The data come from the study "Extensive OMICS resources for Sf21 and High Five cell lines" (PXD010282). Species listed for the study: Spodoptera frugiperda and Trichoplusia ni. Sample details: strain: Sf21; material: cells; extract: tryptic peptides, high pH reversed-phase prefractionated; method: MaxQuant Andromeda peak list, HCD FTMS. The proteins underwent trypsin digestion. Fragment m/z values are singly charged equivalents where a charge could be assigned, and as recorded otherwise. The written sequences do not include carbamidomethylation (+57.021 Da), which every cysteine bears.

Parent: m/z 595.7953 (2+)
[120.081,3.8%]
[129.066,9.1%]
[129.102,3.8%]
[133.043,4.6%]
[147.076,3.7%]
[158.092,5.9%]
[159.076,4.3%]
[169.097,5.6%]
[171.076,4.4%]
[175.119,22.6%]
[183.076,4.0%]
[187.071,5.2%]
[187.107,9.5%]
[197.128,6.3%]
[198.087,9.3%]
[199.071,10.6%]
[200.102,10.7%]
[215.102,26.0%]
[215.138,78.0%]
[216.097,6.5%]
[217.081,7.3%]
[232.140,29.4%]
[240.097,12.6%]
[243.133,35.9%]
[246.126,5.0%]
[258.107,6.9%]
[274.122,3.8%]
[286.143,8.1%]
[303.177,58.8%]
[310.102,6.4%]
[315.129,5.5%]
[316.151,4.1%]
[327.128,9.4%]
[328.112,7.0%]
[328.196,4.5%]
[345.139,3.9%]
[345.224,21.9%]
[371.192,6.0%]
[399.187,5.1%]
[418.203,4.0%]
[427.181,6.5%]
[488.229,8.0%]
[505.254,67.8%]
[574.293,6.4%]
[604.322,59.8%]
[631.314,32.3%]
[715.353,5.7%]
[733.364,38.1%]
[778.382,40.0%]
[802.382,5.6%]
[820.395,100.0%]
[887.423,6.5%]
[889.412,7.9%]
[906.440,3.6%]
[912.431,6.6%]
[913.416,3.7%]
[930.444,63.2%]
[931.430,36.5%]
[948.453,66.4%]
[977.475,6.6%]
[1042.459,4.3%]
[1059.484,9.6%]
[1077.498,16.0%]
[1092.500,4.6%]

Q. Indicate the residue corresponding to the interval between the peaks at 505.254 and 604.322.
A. The separation is 99.068, consistent with valine (V) at residue mass 99.068.

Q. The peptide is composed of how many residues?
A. Residue count: 10.

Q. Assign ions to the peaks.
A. 175.119 y(1), 232.140 y(2), 345.224 y(3), 505.254 y(4), 604.322 y(5), 733.364 y(6), 820.395 y(7), 948.453 y(8), 1077.498 y(9), 243.133 b(2), 371.192 b(3), 158.092 y(1)-NH3, 328.196 y(3)-NH3, 488.229 y(4)-NH3, 715.353 y(6)-H2O, 802.382 y(7)-H2O, 930.444 y(8)-H2O, 931.430 y(8)-NH3, 1059.484 y(9)-H2O, 215.138 a(2), 198.087 internal QS-H2O, 199.071 internal SE-H2O, 216.097 internal QS, 217.081 internal SE, 240.097 internal EQ-H2O, 246.126 internal CL-CO, 258.107 internal EQ, 274.122 internal CL, 316.151 internal SEV, 327.128 internal EQS-H2O, 345.139 internal EQS, 133.043 immonium C(cam)

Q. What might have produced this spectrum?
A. LEQSEVCLGR (99%)

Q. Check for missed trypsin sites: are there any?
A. Missed sites: 0.

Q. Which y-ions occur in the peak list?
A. y1, y2, y3, y4, y5, y6, y7, y8 and y9.